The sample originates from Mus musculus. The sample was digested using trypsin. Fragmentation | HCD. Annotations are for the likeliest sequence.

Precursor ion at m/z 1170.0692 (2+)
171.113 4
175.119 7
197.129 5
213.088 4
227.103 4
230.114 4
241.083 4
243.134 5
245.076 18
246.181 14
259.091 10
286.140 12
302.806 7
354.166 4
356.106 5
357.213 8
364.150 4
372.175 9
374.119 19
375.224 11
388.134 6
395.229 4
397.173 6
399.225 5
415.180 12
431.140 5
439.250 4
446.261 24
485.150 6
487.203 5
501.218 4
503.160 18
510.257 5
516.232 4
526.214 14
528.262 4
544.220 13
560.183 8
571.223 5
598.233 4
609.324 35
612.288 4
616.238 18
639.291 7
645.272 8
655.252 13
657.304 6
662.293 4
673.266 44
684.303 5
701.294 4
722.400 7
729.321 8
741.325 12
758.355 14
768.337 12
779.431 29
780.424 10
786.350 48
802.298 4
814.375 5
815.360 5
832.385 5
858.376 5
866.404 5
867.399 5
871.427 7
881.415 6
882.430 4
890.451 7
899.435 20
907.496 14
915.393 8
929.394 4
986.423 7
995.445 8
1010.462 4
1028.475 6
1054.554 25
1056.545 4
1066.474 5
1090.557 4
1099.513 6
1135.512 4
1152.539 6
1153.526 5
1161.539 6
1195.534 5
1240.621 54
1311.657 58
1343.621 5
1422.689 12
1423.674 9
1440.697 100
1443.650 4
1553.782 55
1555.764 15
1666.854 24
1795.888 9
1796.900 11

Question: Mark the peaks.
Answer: 246.181: y2 +VK, 375.224: y3 +E, 446.261: y4 +A, 609.324: y5 +Y, 722.400: y6 +L, 779.431: y7 +G, 907.496: y8 +Q, 1054.554: y9 +F, 1240.621: y11 +AD, 1311.657: y12 +A, 1440.697: y13 +E, 1553.782: y14 +I, 1666.854: y15 +L, 171.113: b2 +GI, 286.140: b3 +D, 415.180: b4 +E, 544.220: b5 +E, 673.266: b6 +E, 786.350: b7 +L, 899.435: b8 +I, 1028.475: b9 +E, 1099.513: b10 +A, 357.213: y3-H2O, 890.451: y8-NH3, 1422.689: y13-H2O, 1423.674: y13-NH3, 397.173: b4-H2O, 526.214: b5-H2O, 655.252: b6-H2O, 768.337: b7-H2O, 881.415: b8-H2O, 1010.462: b9-H2O, 1152.539: b11-H2O, 516.232: a5, 645.272: a6, 758.355: a7, 241.083: internal-EE-H2O, 243.134: internal-EL, 245.076: internal-DE, 259.091: internal-EE, 354.166: internal-EEL-H2O, 356.106: internal-DEE-H2O, 364.150: internal-YAE, 372.175: internal-EEL, 374.119: internal-DEE, 388.134: internal-EEE, 487.203: internal-IDEE, 501.218: internal-EEEL, 503.160: internal-DEEE

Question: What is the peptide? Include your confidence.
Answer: GIDEEELIEAADFQGLYAEVK 99%

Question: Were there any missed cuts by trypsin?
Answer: It has none.

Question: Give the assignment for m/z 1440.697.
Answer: The identity of the m/z 1440.697 peak is y13: the last 13 residues (EAADFQGLYAEVK), charge 1+.

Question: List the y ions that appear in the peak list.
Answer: y2, y3, y4, y5, y6, y7, y8, y9, y11, y12, y13, y14 and y15.

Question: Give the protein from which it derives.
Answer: Gasdermin-D (Gsdmd, Q9D8T2), residues 277 to 297.